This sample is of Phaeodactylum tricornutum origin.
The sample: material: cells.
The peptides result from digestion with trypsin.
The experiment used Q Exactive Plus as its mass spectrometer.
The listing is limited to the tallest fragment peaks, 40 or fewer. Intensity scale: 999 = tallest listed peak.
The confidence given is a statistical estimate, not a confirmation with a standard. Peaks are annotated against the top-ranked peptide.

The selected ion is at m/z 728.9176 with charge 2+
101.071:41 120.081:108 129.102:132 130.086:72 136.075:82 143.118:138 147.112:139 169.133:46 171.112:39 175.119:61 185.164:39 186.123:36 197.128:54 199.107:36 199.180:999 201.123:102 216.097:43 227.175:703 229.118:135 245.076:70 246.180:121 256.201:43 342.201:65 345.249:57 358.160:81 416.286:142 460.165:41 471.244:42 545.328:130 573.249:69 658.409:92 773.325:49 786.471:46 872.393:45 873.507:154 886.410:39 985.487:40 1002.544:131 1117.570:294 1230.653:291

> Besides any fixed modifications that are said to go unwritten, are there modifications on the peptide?
No modification to report.

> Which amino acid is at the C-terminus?
Lysine (K)

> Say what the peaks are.
y_1 147.11, y_2 246.18, y_3 345.25, y_4 416.29, y_5 545.33, y_6 658.41, y_7 786.47, y_8 873.51, y_9 1002.54, y_10 1117.57, y_11 1230.65, b_2 227.18, y_1-18 129.10, y_1-17 130.09, a_2 199.18, internal AV-28 143.12, internal AV 171.11, internal LD-28 201.12, internal SQ 216.10, internal LD 229.12, internal DE 245.08, internal LLD 342.20, internal LDE 358.16, internal DESQ 460.17, internal LLDE 471.24, immonium Q 101.07

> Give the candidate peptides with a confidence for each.
ILLDESQIEAVVK 0.99

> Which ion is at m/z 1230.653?
At m/z 1230.653 the ion is y_11, which denotes the last 11 residues (LDESQIEAVVK), charge 1+.

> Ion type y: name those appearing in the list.
y1, y2, y3, y4, y5, y6, y7, y8, y9, y10 and y11.

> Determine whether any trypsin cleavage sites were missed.
Count: 0.

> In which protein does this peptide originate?
Proteasome subunit alpha type (PHATRDRAFT_19004, B7FU90), residues 221 to 233.